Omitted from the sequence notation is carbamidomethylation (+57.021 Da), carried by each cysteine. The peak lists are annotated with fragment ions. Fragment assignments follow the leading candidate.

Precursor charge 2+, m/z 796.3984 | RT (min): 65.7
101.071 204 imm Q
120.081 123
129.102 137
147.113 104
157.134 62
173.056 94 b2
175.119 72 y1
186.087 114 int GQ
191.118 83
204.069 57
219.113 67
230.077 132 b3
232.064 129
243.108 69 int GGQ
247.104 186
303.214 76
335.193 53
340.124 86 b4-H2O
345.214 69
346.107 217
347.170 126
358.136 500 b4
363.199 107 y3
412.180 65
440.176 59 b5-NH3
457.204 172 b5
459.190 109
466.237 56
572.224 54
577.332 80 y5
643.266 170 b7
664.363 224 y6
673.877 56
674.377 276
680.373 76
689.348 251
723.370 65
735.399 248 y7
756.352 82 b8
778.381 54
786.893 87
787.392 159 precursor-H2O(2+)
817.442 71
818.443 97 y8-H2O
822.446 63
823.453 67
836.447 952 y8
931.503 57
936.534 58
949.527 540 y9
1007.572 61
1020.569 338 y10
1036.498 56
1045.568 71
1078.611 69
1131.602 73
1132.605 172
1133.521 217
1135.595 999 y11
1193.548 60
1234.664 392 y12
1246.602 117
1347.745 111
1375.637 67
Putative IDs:
#1 DGGQVDAITASTITSR: 0.99
PTMs: none; Mass error: -1.7 ppm; Cleavages seen: 12 of 15; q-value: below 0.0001; Protein: Ion-translocating oxidoreductase complex subunit G (rnfG, A0A139L7H9); Protein's organism: Bacteroides intestinalis

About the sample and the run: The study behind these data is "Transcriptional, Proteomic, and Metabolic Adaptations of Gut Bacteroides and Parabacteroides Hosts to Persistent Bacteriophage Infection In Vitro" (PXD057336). The protease used was trypsin. The fragmentation method was HCD, and the measurements were made on Orbitrap Exploris 480.